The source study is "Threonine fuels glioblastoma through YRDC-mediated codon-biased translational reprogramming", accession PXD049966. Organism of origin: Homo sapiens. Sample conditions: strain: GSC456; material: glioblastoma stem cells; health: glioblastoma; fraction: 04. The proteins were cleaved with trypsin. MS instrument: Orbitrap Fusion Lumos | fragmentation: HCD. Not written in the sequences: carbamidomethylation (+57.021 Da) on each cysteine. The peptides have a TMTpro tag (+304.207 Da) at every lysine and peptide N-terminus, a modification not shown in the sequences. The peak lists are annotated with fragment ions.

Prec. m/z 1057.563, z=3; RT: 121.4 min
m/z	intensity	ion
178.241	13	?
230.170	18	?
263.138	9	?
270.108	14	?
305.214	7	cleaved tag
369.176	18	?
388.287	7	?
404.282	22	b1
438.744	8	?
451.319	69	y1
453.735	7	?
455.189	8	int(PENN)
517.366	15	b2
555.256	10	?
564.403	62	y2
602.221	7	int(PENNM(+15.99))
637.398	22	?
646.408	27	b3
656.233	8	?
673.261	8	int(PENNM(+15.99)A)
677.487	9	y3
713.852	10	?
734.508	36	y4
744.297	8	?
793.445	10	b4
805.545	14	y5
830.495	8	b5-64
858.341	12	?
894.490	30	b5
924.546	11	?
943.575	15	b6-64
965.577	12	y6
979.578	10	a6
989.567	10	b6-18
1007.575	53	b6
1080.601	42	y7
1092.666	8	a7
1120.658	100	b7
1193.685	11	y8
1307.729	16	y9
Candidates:
1. VLEM(+15.99)TLLPENNM(+15.99)AANIDCAGILK (confidence 99%)
Mods: oxidation on M4 and oxidation on M12
Molecular formula: C124[13C]14H234N30[15N]4O43S3
Calculated monoisotopic mass: 3169.6682 Da
From protein: Nuclear factor of activated T-cells, cytoplasmic 4 (NFATC4, Q14934)
Location: 506-528
Taxon: Homo sapiens
Measured neutral mass: 3169.667 Da
Residues the ladder does not order: P8-A14